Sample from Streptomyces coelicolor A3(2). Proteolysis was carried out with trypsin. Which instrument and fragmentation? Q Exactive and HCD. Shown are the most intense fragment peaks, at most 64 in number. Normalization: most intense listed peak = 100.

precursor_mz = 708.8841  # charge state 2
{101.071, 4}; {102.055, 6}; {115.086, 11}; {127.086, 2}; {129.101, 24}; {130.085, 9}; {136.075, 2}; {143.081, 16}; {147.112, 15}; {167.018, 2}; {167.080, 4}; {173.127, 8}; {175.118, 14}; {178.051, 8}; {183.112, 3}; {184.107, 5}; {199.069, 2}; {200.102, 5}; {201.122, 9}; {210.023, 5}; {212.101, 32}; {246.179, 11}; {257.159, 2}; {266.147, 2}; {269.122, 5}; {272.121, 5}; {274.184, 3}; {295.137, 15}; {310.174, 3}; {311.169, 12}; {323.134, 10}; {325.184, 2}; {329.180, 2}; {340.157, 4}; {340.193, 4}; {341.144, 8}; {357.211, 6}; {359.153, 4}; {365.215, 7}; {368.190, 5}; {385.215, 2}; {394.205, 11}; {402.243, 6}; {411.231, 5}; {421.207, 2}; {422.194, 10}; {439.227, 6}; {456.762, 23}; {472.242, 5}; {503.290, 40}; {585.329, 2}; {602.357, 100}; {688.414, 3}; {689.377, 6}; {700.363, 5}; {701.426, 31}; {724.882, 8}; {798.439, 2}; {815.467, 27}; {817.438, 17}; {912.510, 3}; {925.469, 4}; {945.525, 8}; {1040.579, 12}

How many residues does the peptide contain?
The peptide is 15 residues long.

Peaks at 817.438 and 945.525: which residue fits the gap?
With a residue mass of 128.095, lysine (K) matches the gap of 128.087.

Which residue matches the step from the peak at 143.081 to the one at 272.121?
Observed 129.040, residue mass 129.043, matched to glutamate (E).

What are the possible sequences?
AAESLKGAGASVEVK, probability 99%

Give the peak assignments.
imm E = 102.055, a2 = 115.086, y1-H2O = 129.101, y1-NH3 = 130.085, b2 = 143.081, y1 = 147.112, int. AGA = 200.102, y2 = 246.179, int. KGA = 257.159, b3 = 272.121, b7++ = 329.180, b4-H2O = 341.144, y3-H2O = 357.211, b4 = 359.153, b5 = 472.242, y7 = 689.377, precursor-NH3++ = 700.363, y9 = 817.438, b11-H2O = 925.469, y10 = 945.525

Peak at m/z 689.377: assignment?
For m/z 689.377, the assignment is y7: the last 7 residues (GASVEVK), charge 1+.